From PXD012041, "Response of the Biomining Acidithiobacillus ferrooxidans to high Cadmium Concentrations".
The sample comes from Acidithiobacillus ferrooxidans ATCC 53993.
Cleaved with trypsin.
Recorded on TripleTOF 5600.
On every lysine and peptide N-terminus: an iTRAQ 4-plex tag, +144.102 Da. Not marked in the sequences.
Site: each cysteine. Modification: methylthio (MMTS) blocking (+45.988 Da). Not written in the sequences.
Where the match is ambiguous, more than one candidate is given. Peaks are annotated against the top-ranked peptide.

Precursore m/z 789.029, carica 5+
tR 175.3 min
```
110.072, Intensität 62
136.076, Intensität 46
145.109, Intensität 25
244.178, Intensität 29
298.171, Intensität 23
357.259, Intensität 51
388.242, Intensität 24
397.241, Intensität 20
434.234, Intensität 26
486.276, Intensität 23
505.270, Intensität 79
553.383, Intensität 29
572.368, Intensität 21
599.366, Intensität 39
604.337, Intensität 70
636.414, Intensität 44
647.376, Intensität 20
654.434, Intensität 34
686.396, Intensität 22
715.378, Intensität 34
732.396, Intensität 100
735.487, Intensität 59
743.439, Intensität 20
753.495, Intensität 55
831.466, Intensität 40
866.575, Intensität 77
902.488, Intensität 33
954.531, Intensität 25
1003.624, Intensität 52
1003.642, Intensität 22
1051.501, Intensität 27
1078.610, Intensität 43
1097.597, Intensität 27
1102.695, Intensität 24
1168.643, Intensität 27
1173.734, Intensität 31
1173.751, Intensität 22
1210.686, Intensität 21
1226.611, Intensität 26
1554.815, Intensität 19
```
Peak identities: y_4 (434.234) | y_5 (505.270) | y_6 (604.337) | y_7 (732.396) | y_8 (831.466) | y_9 (902.488) | y_10 (1051.501) | b_1 (244.178) | b_2 (357.259) | b_4 (553.383) | b_5 (654.434) | b_6 (753.495) | b_7 (866.575) | b_8 (1003.642) | b_9 (1102.695) | b_10 (1173.751) | b_13++ (743.439) | y_7-NH3 (715.378) | b_5-H2O (636.414) | b_6-H2O (735.487) | int PVTV (397.241) | imm(H) (110.072) | imm(Y) (136.076) | whole tag (145.109)
Peptide call: VLPVTVIHVAPNTVAQVKDIATDGYCAVQVATGTR (confidence 0.99)
Elemental formula: C168[13C]6H290N46[15N]2O51S2 | Calculated monoisotopic mass: 3940.1158 Da | Residues whose order the peaks leave open: P3-V4, P11-T13, V14-Y25, T32-R35